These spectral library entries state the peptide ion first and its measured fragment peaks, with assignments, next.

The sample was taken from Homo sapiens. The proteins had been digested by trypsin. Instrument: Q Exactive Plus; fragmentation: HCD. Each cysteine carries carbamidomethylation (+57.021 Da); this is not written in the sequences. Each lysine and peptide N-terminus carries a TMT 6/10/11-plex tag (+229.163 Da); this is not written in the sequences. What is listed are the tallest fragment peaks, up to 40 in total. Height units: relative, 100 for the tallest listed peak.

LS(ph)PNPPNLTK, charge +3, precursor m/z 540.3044
167.081 8
176.159 6
184.108 8 int PN-CO
200.139 6
212.103 36 int PN
230.170 57 whole tag
241.170 41
281.160 6
289.678 39
309.155 22 int PNP
312.189 20
315.259 15 a(1)
325.186 9 int PNL
343.253 21 b(1)
376.275 62 y(1)
394.244 8
401.254 24 y(5) 2+
412.275 78 b(2)-H3PO4
422.239 6 int PPNL
430.285 8
441.267 10 y(6)-NH3 2+
449.780 70 y(6) 2+
477.322 100 y(2)
509.327 9 b(3)-H3PO4
510.252 15 b(2)
578.348 17
590.406 43 y(3)
595.375 24
613.386 13
623.370 78 b(4)-H3PO4
641.381 27
676.325 21
687.422 10 y(4)-NH3
693.352 15 a(4)
704.449 55 y(4)
715.417 9
721.347 77 b(4)
784.474 12 y(5)-NH3
801.501 66 y(5)
898.554 6 y(6)
Chance of being right: 0.99

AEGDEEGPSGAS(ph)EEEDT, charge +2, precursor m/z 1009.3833
120.065 9 y(1)
199.070 16
217.081 20 y(2)-H2O
224.102 8 int GPS-H2O
227.065 9
230.169 14 whole tag
235.091 8 y(2)
241.081 16 int EE-H2O
242.112 10 int GPS
259.091 10 int EE
299.133 11 int GPSG
301.206 15 b(1)
310.102 9
327.128 10
328.112 34
356.106 12
399.149 10
430.247 23 b(2)
456.170 11
457.154 14
572.180 8
602.295 83 b(4)
703.342 17 a(5)
731.337 60 b(5)
832.384 32 a(6)
842.368 8 b(6)-H2O
860.379 100 b(6)
899.389 15 b(7)-H2O
917.400 100 b(7)
1014.452 9 b(8)
1073.489 25 a(9)
1083.473 22 b(9)-H2O
1101.483 47 b(9)
1140.494 17 b(10)-H2O
1158.504 38 b(10)
1201.546 10 a(11)
1229.541 18 b(11)
1298.563 10 b(12)-H3PO4
1427.603 11 b(13)-H3PO4
1556.644 8 b(14)-H3PO4
Chance of being right: 0.99